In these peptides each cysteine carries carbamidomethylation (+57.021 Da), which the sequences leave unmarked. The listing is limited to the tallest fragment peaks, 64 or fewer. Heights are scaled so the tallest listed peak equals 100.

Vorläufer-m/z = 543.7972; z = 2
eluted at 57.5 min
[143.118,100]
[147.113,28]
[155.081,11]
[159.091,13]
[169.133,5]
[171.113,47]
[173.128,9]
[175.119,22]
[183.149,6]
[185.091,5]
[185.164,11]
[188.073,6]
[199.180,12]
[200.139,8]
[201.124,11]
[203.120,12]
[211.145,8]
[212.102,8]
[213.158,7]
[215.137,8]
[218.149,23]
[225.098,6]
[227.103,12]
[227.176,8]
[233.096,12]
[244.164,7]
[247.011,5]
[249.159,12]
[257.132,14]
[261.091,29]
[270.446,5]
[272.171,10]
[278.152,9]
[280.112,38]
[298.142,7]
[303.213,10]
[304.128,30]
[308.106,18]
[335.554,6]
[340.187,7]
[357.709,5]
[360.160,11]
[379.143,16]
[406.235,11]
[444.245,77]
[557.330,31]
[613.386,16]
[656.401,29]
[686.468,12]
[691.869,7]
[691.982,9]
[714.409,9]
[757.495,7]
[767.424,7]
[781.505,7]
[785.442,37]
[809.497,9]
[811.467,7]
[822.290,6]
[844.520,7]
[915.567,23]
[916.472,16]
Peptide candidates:
1. GLMEVLPEAK [near certain]
Chemical formula: C48H83N11O15S
Backbone bonds with an ion: 7 of 9
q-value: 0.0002
Precursor neutral mass: 1085.580 Da
Peaks accounted for:
a2+	143.12
y1+	147.11
b2+	171.11
LP-CO internal	183.15
VL-CO internal	185.16
y2-H2O+	200.14
y2-NH3+	201.12
LP internal	211.15
VL internal	213.16
y2+	218.15
PE internal	227.10
ME-CO internal	233.10
ME internal	261.09
PEA internal	298.14
LPE internal	340.19
MEV internal	360.16
y4+	444.25
y5+	557.33
y6+	656.40
y7-H2O+	767.42
y7+	785.44

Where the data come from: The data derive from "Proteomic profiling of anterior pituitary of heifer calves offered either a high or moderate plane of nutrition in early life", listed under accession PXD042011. The sample originates from Bos taurus. Sample conditions: material: anterior pituitary; treatment: high plane of nutrition; time: 21 weeks of age. Digested with trypsin. Recorded with HCD fragmentation (instrument: Q Exactive HF).